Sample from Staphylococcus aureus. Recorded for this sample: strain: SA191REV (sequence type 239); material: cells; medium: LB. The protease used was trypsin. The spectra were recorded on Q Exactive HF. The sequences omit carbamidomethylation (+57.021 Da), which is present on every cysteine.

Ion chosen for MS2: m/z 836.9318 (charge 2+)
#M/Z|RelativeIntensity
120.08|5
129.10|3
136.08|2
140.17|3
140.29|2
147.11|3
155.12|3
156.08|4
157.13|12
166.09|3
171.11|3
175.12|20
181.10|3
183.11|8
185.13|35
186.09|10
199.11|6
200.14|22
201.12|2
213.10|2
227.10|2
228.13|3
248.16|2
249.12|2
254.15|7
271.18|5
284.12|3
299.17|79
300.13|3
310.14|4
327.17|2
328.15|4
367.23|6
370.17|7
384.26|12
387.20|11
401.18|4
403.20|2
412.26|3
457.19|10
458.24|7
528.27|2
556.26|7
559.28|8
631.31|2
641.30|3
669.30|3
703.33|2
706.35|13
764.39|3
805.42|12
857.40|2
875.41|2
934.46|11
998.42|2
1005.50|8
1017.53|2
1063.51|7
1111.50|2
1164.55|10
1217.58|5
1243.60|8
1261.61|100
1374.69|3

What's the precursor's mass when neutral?
Taking the proton mass 1.00728 off the m/z and then multiplying by 2 gives 1671.849 Da.

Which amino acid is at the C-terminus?
Arginine (R).

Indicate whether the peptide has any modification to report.
No modifications to list.

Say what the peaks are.
175.12: y1+, 387.20: y3+, 458.24: y4+, 559.28: y5+, 706.35: y6+, 805.42: y7+, 934.46: y8+, 1063.51: y9+, 1164.55: y10+, 1261.61: y11+, 631.31: y11++, 1374.69: y12+, 185.13: b2+, 299.17: b3+, 412.26: b4+, 370.17: y3-NH3+, 1243.60: y11-H2O+, 157.13: a2+, 271.18: a3+, 384.26: a4+, 171.11: int. PT-CO, 181.10: int. PT-H2O, 186.09: int. AN, 199.11: int. PT, 200.14: int. NI-CO, 228.13: int. NI, 249.12: int. FT, 284.12: int. APD, 310.14: int. PTE-H2O, 328.15: int. PTE, 457.19: int. PTEE, 556.26: int. PTEEV, 703.33: int. PTEEVF, 120.08: immonium F

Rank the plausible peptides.
IANIPTEEVFTAPDR (0.99)